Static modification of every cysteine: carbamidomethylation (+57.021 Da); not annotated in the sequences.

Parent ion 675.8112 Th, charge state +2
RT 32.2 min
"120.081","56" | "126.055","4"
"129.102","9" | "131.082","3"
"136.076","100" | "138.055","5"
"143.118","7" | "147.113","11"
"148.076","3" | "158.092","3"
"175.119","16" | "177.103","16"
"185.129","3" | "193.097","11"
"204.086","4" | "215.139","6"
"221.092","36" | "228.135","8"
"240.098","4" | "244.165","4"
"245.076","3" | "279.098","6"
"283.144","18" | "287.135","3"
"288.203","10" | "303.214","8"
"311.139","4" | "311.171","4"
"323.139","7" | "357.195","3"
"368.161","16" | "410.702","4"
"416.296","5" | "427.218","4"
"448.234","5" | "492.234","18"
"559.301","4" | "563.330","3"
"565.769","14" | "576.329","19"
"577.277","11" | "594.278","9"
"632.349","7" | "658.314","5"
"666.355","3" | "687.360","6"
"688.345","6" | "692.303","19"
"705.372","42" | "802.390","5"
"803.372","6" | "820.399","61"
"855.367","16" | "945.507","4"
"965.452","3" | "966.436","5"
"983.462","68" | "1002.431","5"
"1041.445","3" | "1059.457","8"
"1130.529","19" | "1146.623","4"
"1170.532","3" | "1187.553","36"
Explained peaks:
147.11 y1 +K
303.21 y2 +R
416.30 y3 +L
576.33 y4 +C
705.37 y5 +E
820.40 y6 +D
410.70 y6 2+
983.46 y7 +Y
492.23 y7 2+
1130.53 y8 +F
565.77 y8 2+
1187.55 y9 +G
594.28 y9 2+
221.09 b2 +YG
368.16 b3 +F
129.10 y1-H2O
559.30 y4-NH3
687.36 y5-H2O
688.35 y5-NH3
802.39 y6-H2O
803.37 y6-NH3
965.45 y7-H2O
966.44 y7-NH3
1170.53 y9-NH3
193.10 a2
245.08 internal-DE
279.10 internal-YD
283.14 internal-FY-CO
311.14 internal-FY
120.08 imm F
136.08 imm Y
Sequence: YGFYDECLRK
Match probability: 0.99
Calculated mass: 1349.6074 Da; Mass error: +0.3 ppm; Bond coverage: 9 of 9; Measured neutral mass: 1349.608 Da; Order taken from the database: none

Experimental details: Organism: Homo sapiens. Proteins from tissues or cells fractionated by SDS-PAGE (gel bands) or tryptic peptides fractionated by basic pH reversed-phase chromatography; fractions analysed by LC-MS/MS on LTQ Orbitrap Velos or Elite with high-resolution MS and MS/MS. The sample: clinical group: histologically normal; time: adult; material: monocytes; extract: basic reversed-phase peptide fractionation; method: basic reversed-phase fractionation, LTQ Orbitrap Elite; fraction: 04. Precursors were fragmented using HCD.